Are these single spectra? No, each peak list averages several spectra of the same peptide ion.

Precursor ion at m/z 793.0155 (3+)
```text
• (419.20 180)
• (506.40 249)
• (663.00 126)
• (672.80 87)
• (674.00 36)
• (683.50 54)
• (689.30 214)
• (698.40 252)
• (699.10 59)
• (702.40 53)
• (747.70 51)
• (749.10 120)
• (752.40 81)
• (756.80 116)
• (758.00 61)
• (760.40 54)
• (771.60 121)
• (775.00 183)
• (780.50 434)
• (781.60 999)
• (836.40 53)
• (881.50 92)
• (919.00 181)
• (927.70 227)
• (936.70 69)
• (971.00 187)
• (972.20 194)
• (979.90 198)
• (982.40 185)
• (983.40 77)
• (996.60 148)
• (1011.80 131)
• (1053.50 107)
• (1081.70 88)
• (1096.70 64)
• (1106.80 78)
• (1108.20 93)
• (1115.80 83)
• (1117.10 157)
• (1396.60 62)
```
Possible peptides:
1. NNSHQVEADTNNATEM(+15.99)VSSNAK (probable)
Mods: oxidation on M16 | Calculated mass: 2376.0248 Da | Bond coverage: 8 of 21 | From protein: DIS3-like exonuclease 2 (dis32, O14040) | Location: 151-172 | Order not fixed by the main ion series: N1-T10, M16-V17, S19-A21
Identified fragments:
```text
• (419.20 180) = y4
• (506.40 249) = y5
• (663.00 126) = b12++
• (672.80 87) = unassigned
• (674.00 36) = unassigned
• (683.50 54) = unassigned
• (689.30 214) = b13-H2O++
• (698.40 252) = b13++
• (699.10 59) = unassigned
• (702.40 53) = unassigned
• (747.70 51) = unassigned
• (749.10 120) = unassigned
• (752.40 81) = y7
• (756.80 116) = unassigned
• (758.00 61) = unassigned
• (760.40 54) = unassigned
• (771.60 121) = unassigned
• (775.00 183) = unassigned
• (780.50 434) = unassigned
• (781.60 999) = unassigned
• (836.40 53) = unassigned
• (881.50 92) = y8
• (919.00 181) = unassigned
• (927.70 227) = unassigned
• (936.70 69) = b17++
• (971.00 187) = b18-H2O++
• (972.20 194) = unassigned
• (979.90 198) = b18++
• (982.40 185) = y9
• (983.40 77) = y9 13C
• (996.60 148) = unassigned
• (1011.80 131) = unassigned
• (1053.50 107) = y10
• (1081.70 88) = unassigned
• (1096.70 64) = b10
• (1106.80 78) = unassigned
• (1108.20 93) = unassigned
• (1115.80 83) = b21++
• (1117.10 157) = unassigned
• (1396.60 62) = unassigned
```

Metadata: The sample originates from Schizosaccharomyces pombe. How were the ions fragmented? By CID. Fragments were measured at unit resolution, so match them within 0.5 m/z.